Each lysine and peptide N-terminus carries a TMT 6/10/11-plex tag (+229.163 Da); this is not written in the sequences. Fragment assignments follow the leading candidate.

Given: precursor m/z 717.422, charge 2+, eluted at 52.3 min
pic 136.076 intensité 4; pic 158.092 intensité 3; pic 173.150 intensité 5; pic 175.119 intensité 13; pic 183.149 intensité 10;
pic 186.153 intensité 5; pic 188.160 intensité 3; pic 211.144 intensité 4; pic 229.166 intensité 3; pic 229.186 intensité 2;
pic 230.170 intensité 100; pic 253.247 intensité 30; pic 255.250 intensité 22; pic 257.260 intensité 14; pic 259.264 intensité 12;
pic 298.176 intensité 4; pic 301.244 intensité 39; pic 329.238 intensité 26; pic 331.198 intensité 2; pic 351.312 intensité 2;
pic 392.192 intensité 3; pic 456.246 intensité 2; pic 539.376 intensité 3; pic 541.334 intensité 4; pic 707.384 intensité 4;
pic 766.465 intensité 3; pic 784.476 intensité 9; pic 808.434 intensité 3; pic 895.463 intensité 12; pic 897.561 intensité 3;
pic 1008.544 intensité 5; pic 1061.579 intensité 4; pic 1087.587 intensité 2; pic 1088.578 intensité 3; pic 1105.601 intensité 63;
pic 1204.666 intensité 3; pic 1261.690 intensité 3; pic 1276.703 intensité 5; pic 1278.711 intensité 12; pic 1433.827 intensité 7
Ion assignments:
- y1, 175.119
- y6, 707.384
- y7, 808.434
- y8, 895.463
- y9, 1008.544
- y10, 1105.601
- b1, 329.238
- b3, 539.376
- b6, 784.476
- b7, 897.561
- y1-NH3, 158.092
- y3-NH3, 392.192
- y10-H2O, 1087.587
- y10-NH3, 1088.578
- b6-H2O, 766.465
- a1, 301.244
- parent, 1433.827
- internal PI-CO, 183.149
- internal PI, 211.144
- internal PIS, 298.176
- internal PISTG, 456.246
- imm Y, 136.076
- whole tag, 230.170
Possible identities:
1) VPISTGLQYAR 0.99
Molecular formula: C62[13C]4H109N16[15N]O18; Calculated mass: 1432.8241 Da; Intensity explained: 71%; Cleavages seen: 8 of 10; Species: Pisum sativum; Order not shown by the fragments: Q8-A10

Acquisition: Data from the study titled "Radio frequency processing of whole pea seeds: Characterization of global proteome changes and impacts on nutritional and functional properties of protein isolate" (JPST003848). Organism(s): Lathyrus oleraceus subsp. oleraceus. Sample details: material: seed protein isolate. The digesting enzyme was trypsin. Mass spectrometer: Q Exactive.